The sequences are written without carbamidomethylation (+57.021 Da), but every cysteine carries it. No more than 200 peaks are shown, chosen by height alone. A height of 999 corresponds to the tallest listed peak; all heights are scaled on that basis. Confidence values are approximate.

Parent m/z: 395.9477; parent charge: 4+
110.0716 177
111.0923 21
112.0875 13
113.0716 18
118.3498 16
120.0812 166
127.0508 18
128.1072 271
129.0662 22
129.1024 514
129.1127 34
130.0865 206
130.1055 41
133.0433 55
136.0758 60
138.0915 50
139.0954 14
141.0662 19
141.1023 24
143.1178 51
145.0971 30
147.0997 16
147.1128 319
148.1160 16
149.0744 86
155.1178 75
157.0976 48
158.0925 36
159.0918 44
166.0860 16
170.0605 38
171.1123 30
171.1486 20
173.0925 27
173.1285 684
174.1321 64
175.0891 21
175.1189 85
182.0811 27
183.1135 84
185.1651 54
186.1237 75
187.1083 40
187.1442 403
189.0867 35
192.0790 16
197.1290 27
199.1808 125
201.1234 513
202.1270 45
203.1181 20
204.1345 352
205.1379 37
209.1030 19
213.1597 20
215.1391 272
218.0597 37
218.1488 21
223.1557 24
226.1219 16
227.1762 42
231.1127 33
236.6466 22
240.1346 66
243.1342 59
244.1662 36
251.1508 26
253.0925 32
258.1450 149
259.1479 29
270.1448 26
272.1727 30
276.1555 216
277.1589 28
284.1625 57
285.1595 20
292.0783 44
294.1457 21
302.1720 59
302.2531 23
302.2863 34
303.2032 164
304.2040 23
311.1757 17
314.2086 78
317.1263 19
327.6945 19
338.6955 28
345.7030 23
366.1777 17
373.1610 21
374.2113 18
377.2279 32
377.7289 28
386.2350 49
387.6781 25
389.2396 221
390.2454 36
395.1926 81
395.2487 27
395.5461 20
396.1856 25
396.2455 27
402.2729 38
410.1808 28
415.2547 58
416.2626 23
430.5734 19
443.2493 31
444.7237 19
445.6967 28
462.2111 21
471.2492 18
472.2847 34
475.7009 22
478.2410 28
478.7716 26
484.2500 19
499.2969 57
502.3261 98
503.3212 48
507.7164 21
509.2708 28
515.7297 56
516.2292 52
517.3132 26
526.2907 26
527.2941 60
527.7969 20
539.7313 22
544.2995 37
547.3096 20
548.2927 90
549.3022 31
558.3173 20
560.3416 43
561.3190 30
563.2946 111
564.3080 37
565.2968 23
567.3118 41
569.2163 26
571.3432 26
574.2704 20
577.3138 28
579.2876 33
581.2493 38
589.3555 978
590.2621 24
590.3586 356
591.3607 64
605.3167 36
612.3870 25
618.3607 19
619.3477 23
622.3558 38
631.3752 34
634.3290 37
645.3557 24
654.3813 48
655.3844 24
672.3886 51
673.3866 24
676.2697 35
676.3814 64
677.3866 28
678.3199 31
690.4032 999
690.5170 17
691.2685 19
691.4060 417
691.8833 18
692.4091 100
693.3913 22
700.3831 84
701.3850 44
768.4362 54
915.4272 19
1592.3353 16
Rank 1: MCGVDHIHAGTVVGK
Estimated confidence: 99%
Chemical formula: C66H109N21O20S2; Precursor error: +1.1 ppm; Intensity explained: 19%; Protein: Ribulose bisphosphate carboxylase large chain (rbcL, P24313); Position in protein: 323-337; Species: Ectocarpus siliculosus; Measured neutral mass: 1579.762 Da; Order not shown by the fragments: M1-C2, G3-V4, D5-I7
Peak annotations: imm(H) = 110.0716, y1-18 = 129.1024, y1-17 = 130.0865, y1-18 isotope = 130.1055, imm(C(cam)) = 133.0433, y1 = 147.1128, y1 isotope = 148.1160, y2-18 = 186.1237, y2-17 = 187.1083, y2 = 204.1345, y2 isotope = 205.1379, b2 = 292.0783, y3 = 303.2032, y3 isotope = 304.2040, y4 = 402.2729, y13^3+ = 430.5734, b8^2+ = 475.7009, y5 = 503.3212, b10^2+ = 539.7313, y6 = 560.3416, y11^2+ = 567.3118, b11-18^2+ = 581.2493, b11^2+ = 590.2621, y7 = 631.3752, y13^2+ = 645.3557, y8 = 768.4362

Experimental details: The sample was obtained from Ectocarpus siliculosus. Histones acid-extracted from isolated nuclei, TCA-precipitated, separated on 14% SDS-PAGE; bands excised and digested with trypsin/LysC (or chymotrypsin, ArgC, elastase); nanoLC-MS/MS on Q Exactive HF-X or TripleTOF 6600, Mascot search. The sample: strain: Ec32; material: histones from isolated nuclei; extract: acid-extracted histones, SDS-PAGE gel band, protease digest. Digestion of the proteins employed trypsin. Spectra from Q Exactive HF-X, fragmentation method HCD.